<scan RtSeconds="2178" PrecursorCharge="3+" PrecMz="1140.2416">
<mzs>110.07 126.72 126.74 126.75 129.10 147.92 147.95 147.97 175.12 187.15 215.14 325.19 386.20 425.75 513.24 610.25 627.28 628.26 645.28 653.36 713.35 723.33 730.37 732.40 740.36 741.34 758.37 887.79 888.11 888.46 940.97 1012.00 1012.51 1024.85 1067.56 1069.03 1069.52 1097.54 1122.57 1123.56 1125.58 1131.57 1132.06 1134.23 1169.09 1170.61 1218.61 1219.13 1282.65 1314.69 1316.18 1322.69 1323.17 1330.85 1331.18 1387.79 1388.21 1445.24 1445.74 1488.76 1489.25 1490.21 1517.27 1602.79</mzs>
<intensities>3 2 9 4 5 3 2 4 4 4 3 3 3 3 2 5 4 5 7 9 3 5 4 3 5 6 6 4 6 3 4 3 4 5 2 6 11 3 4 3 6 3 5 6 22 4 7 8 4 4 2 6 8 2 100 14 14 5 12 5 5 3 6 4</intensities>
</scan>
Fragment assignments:
175.12,y1+
425.75,y7++
653.36,y11++
732.40,y13++
940.97,y17++
1012.00,y19++
1069.03,y20++
1125.58,y21++
1169.09,y22++
1218.61,y23++
1331.18,y25++
1445.24,y27++
1488.76,y28++
1517.27,y29++
1602.79,y31++
215.14,b2+
386.20,b4+
645.28,b7+
758.37,b8+
1282.65,b13+
888.46,y16-H2O++
513.24,b6-NH3+
627.28,b7-H2O+
628.26,b7-NH3+
740.36,b8-H2O+
741.34,b8-NH3+
187.15,a2+
730.37,a8+
1134.23,p-H2O+++
325.19,int PQV
1012.51,y19++ isotope
1069.52,y20++ isotope
1445.74,y27++ isotope
Interpretation: LTGNGSDLPQVSINAASSNESAPMNIASVVYRR [99%]
Molecular formula: C143H236N44O51S
Share of listed intensity explained: 65%

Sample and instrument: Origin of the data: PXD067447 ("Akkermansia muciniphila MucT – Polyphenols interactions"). The sample was prepared from Akkermansia muciniphila ATCC BAA-835. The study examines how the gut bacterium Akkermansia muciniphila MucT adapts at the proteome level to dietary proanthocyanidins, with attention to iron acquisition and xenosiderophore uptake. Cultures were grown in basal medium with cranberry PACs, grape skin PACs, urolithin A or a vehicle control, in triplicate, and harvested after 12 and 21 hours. Conditions of this sample: strain: MucT (ATCC BAA-835); material: cells; medium: basal medium; treatment: vehicle control; time: 21 h. Enzymatic digestion was performed using trypsin. Fragmentation: HCD; instrument: Orbitrap Exploris 480.